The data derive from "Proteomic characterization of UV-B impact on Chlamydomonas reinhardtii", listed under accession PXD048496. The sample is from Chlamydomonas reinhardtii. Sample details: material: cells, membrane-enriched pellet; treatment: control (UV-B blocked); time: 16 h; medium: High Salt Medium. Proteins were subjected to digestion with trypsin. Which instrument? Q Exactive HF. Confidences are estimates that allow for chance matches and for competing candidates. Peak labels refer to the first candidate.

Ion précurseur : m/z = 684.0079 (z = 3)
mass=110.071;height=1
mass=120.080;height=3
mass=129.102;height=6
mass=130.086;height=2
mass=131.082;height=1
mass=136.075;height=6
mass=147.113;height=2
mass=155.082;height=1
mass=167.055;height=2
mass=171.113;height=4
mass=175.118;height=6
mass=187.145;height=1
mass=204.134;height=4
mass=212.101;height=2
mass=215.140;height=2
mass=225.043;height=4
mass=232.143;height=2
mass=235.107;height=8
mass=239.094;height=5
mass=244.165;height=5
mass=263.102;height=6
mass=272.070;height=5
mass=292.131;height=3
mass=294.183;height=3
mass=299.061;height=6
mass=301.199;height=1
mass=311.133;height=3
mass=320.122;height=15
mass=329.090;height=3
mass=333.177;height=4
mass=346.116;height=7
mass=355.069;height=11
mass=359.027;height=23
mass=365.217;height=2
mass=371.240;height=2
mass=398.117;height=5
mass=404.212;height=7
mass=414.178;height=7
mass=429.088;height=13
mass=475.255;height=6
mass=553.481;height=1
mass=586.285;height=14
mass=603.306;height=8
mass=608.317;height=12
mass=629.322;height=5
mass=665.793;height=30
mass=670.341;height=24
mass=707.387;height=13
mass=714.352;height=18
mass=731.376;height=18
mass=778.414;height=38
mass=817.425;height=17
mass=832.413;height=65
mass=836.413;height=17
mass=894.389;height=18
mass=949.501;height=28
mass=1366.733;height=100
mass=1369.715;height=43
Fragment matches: y1-H2O = 129.102 | y1-NH3 = 130.086 | immonium Y = 136.075 | y1 = 147.113 | a2 = 171.113 | y2 = 204.134 | y3 = 333.177 | y4 = 404.212 | y5 = 475.255 | y6-NH3 = 586.285 | y6 = 603.306 | b6 = 670.341 | y7-NH3 = 714.352 | y7 = 731.376 | y8 = 832.413
Candidate: TPTLQEYGTNLTQQAAEGK
ID confidence: 99%
Not ruled out: -
Mods: none | Formula: C87H140N24O33 | Monoisotopic mass: 2049.0015 Da | Explained intensity: 28% | Bond coverage: 9 of 18 | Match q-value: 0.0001 | Protein match: Clp R domain-containing protein (CHLRE_43g760497v5, A0A2K3CMT5) | Residues whose order the peaks leave open: T1-E6, Y7-L11